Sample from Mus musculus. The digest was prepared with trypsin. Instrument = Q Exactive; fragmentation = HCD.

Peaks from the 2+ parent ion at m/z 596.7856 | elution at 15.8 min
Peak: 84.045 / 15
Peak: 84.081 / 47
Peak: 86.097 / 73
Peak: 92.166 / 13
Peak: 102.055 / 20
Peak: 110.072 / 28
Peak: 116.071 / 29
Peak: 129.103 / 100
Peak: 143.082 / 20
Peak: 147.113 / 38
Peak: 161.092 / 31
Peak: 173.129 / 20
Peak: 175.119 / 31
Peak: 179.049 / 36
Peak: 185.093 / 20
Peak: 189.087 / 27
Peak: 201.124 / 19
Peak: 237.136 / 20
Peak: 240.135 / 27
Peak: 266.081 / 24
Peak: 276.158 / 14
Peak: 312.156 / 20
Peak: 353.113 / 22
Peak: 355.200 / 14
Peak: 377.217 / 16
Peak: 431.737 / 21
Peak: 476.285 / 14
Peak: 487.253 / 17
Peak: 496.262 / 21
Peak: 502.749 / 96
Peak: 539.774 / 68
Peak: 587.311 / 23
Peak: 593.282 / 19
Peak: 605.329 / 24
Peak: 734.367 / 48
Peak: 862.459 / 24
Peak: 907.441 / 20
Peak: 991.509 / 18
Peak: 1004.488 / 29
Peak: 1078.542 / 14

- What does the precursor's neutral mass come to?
  Mass (neutral) 1191.557 Da, computed as (m/z − 1.00728) × 2.

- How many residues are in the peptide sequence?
  A total of 11 residues.

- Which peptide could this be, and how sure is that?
  STPSQVTSEEK
Confidence: fairly high

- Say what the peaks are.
  84.045 imm E-H2O
84.081 imm K-NH3
102.055 imm E
129.103 y1-H2O
147.113 y1
161.092 a2
189.087 b2
276.158 y2
502.749 y9 2+
593.282 y5
907.441 y8
1004.488 y9